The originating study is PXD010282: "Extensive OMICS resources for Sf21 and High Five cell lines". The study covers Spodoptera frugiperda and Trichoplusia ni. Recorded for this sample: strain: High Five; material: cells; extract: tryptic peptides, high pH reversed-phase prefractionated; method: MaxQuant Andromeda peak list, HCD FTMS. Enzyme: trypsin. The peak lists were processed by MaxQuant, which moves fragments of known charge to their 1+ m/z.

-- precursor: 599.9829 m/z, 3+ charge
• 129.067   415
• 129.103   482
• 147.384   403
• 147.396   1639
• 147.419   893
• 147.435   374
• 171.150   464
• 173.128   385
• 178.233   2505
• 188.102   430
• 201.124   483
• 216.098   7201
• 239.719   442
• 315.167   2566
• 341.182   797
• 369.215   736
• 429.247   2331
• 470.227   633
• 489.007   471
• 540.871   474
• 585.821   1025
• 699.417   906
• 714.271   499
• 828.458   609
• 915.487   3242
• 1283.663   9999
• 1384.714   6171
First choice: TNVVTPDGVSEAAKPANK
Match probability: 0.90
PTMs: none | Elemental formula: C76H128N22O28 | Matched intensity: 75% | Cleavages seen: 8 of 17 | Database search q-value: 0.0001 | Measured neutral mass: 1796.927 Da | Order not fixed by the main ion series: T1-N2, P6-V9, A12-K14, P15-K18
Interpreted peaks: y1-H2O at 129.103, internal VT-CO at 173.128, a2 at 188.102, internal VT at 201.124, b2 at 216.098, b3 at 315.167, y4 at 429.247, y7 at 699.417, y8 at 828.458, y9 at 915.487, y13 at 1283.663, y14 at 1384.714